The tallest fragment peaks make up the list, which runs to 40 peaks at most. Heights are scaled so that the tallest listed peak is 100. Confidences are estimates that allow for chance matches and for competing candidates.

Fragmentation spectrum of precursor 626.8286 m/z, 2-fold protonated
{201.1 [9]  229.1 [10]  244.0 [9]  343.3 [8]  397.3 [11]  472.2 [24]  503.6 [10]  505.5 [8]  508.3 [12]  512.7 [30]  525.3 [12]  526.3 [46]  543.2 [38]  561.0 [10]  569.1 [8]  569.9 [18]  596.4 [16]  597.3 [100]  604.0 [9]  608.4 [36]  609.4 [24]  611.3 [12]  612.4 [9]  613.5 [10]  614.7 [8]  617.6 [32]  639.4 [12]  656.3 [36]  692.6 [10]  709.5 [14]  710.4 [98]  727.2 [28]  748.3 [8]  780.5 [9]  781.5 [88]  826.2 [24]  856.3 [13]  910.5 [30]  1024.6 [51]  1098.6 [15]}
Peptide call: DLNEAIAELEK[Label:13C(6)15N(2)]
Confidence in the match: almost certain, 99%
PTMs: a heavy SILAC label on K11
Formula: C47[13C]6H89N11[15N]2O21
Calculated mass: 1251.6438 Da
Matched intensity: 67%
Protein: Acid sugar phosphatase (nagD, Q99VE8)
Taxon: Staphylococcus aureus
Peaks accounted for: a2 at 201.1, b2 at 229.1, b3 at 343.3, y3 at 397.3, b4 at 472.2, y4-H2O at 508.3, b5-H2O at 525.3, y4 at 526.3, b5 at 543.2, y5 at 597.3, p-H2O++ at 617.6, b6-NH3 at 639.4, b6 at 656.3, y6 at 710.4, y7 at 781.5, b8 at 856.3, y8 at 910.5, y9 at 1024.6, b10 at 1098.6

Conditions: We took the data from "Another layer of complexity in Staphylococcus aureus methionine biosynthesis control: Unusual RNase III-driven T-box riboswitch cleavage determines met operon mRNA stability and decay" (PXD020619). Species sampled: Staphylococcus aureus subsp. aureus str. Newman. The digest was prepared with trypsin. Fragmentation used: CID. MS2 resolution: low (0.5 m/z tolerance).